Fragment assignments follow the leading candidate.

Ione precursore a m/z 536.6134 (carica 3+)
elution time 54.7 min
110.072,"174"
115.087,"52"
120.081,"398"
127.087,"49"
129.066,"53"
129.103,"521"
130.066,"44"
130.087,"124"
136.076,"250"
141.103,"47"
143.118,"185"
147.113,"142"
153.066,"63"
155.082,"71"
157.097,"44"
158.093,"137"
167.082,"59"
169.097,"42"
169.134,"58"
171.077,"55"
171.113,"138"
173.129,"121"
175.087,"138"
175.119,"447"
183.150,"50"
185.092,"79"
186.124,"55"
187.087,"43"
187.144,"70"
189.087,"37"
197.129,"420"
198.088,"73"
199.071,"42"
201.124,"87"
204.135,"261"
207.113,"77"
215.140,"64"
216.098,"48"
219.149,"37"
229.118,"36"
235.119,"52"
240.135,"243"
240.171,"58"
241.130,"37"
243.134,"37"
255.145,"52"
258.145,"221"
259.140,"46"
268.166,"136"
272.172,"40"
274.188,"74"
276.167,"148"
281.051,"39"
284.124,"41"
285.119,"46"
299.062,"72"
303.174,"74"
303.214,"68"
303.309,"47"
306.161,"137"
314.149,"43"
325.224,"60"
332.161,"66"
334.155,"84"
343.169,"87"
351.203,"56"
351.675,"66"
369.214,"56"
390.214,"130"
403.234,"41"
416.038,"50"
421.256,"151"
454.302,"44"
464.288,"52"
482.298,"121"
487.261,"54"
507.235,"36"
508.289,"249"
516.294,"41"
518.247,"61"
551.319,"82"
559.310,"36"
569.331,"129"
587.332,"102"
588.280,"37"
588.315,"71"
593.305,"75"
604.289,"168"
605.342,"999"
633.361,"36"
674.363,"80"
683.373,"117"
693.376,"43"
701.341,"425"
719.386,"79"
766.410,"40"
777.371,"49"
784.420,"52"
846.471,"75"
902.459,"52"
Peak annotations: 175.119 y(1), 274.188 y(2), 421.256 y(3), 508.289 y(4), 605.342 y(5), 303.174 y(5)²⁺, 719.386 y(6), 171.113 b(1), 158.093 y(1)-NH3, 588.315 y(5)-NH3, 143.118 a(1), 314.149 int(PSF-H2O), 332.161 int(PSF), 120.081 immonium F
Best match: [Carbamidomethyl]-LMATLSNTNPSFVR
Confidence: highly likely
Modifications: carbamidomethylation on the N-terminus
Chemical formula: C69H114N20O22S
Theoretical neutral mass: 1606.8137 Da
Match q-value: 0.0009
Protein match: Myosin-14 (Myh14, Q6URW6)

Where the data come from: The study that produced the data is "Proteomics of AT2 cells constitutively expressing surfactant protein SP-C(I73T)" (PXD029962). The analysed material came from Mus musculus. Proteomic comparison of isolated lung alveolar type 2 cells from postnatal day 21 mice. Mice carry the surfactant protein C I73T knock-in mutation, with or without AT2-specific Emc3 deletion, and are compared with controls. The aim is to see how Emc3 loss changes the proteome altered by the mutation. Recorded for this sample: strain: C57BL/6J; material: isolated lung alveolar type 2 cells; genotype: wild type (WT/CreERT). Digestion was done with trypsin. Instrument: Q Exactive HF (fragmentation by HCD).